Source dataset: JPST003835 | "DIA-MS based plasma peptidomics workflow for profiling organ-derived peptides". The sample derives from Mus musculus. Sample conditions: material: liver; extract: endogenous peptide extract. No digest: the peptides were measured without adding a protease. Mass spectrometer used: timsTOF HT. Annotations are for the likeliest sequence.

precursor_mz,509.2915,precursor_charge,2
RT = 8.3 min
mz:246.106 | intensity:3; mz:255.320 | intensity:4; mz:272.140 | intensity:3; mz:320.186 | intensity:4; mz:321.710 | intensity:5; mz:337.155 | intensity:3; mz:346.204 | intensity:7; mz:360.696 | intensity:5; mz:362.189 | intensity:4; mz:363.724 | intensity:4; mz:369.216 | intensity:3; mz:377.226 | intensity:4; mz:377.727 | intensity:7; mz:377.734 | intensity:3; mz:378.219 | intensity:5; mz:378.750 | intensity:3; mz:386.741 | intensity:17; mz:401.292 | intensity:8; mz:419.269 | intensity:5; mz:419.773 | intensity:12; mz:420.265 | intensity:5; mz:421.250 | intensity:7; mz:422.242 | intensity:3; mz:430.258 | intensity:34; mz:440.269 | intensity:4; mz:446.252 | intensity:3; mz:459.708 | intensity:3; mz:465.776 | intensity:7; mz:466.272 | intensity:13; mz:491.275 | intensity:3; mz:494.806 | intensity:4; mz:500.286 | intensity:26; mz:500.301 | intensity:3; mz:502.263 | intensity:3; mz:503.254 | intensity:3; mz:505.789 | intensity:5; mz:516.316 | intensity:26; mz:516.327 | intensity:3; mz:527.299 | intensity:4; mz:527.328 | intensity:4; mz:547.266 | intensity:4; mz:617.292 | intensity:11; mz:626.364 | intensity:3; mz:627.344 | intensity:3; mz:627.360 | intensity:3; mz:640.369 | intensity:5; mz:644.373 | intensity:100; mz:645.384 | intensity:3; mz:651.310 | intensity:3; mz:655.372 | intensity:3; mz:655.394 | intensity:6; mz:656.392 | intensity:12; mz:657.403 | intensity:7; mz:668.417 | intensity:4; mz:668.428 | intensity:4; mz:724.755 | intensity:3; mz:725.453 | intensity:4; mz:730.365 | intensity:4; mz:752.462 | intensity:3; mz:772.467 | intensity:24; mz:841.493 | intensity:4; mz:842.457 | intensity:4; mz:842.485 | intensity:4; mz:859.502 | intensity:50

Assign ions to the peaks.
[(401.292, "y(3) +LLR"), (516.316, "y(4) +D"), (644.373, "y(5) +Q"), (772.467, "y(6) +K"), (386.741, "y(6) 2+"), (859.502, "y(7) +S"), (430.258, "y(7) 2+"), (465.776, "y(8) 2+ +A"), (246.106, "b(3) +SAS"), (502.263, "b(5) +KQ"), (617.292, "b(6) +D"), (730.365, "b(7) +L"), (626.364, "y(5)-H2O"), (627.344, "y(5)-NH3"), (377.734, "y(6)-H2O 2+"), (378.219, "y(6)-NH3 2+"), (841.493, "y(7)-H2O"), (842.485, "y(7)-NH3"), (421.250, "y(7)-H2O 2+"), (500.286, "precursor-H2O 2+")]

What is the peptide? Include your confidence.
SASKQDLLR (confident)

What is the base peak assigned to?
That peak, m/z 644.373, is y(5): the last 5 residues (QDLLR), charge 1+.

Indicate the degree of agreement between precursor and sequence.
Calc. m/z 509.2880, error +6.9 ppm.

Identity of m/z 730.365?
At m/z 730.365 the ion is b(7), which denotes the first 7 residues (SASKQDL), charge 1+.